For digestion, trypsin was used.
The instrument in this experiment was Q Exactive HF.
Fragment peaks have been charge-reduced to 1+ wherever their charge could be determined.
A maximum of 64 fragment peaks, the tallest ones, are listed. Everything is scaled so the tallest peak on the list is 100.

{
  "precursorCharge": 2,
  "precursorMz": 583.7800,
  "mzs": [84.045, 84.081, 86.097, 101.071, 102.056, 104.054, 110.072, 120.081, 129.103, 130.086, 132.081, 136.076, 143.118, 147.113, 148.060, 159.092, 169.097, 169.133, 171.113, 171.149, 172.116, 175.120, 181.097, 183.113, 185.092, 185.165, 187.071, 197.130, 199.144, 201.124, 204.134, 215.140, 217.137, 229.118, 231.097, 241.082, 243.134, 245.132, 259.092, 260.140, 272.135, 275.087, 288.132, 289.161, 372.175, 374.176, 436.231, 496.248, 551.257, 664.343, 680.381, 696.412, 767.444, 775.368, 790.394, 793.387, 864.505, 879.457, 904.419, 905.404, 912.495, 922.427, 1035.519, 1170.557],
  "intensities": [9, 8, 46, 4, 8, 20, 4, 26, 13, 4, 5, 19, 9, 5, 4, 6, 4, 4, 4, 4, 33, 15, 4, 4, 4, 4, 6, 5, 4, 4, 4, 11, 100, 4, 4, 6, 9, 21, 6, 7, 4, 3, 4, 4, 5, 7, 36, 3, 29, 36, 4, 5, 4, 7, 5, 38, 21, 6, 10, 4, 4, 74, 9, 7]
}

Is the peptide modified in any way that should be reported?
Modifications to report: none.

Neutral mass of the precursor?
1165.545 Da, the result of (m/z minus 1.00728) times 2.

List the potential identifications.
{"MLEEIDFNR": 0.99}

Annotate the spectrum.
217.137  a2
922.427  y7
86.097  immonium L/I
793.387  y6
436.231  y3
664.343  y5
551.257  y4
120.081  immonium F
245.132  b2
104.054  immonium M
175.120  y1
215.140  internal LE-CO
904.419  y7-H2O
1035.519  y8
243.134  internal LE
84.045  immonium E-H2O
102.056  immonium E
374.176  b3
775.368  y6-H2O
259.092  internal EE
241.082  internal EE-H2O
372.175  internal LEE
289.161  y2
272.135  y2-NH3
231.097  internal EE-CO
201.124  internal ID-CO
905.404  y7-NH3
229.118  internal ID

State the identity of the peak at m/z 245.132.
The signal at m/z 245.132 is annotated b2: the first 2 residues (ML), charge 1+.